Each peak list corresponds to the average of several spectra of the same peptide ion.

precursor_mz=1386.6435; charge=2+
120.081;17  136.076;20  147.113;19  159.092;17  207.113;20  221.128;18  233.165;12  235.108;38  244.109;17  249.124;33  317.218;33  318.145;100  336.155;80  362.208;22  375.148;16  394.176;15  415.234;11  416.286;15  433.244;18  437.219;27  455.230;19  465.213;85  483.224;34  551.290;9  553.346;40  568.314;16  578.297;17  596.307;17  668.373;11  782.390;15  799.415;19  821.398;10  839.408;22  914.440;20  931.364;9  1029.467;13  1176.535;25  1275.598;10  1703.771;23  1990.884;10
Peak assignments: 147.113 [y1] | 317.218 [y3] | 416.286 [y4] | 553.346 [y5] | 668.373 [y6] | 799.415 [y7] | 914.440 [y8] | 1029.467 [y9] | 1176.535 [y10] | 1275.598 [y11] | 1703.771 [y15] | 1990.884 [y18] | 235.108 [b2] | 336.155 [b3] | 483.224 [b4] | 596.307 [b5] | 782.390 [b6] | 839.408 [b7] | 318.145 [b3-H2O] | 465.213 [b4-H2O] | 578.297 [b5-H2O] | 821.398 [b7-H2O] | 207.113 [a2] | 455.230 [a4] | 568.314 [a5] | 221.128 [internal TF-CO] | 244.109 [internal WG] | 249.124 [internal TF] | 362.208 [internal TFI] | 375.148 [internal WGM] | 120.081 [imm F] | 136.076 [imm Y] | 159.092 [imm W]
Candidate: AYTFIWGMVGENQVFDDMDHVAVK
ID confidence: 0.99
Monoisotopic mass: 2771.2724 Da
Matched intensity: 90%
Protein: 4-deoxy-L-threo-5-hexosulose-uronate ketol-isomerase (kduI, Q46938)
Position in protein: 252-275
Species: Escherichia coli
Residues the ladder does not order: A1-Y2, M8-V9, G10-Q13, A22-V23

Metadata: Taxon: Escherichia coli. Spectra were acquired by HCD fragmentation.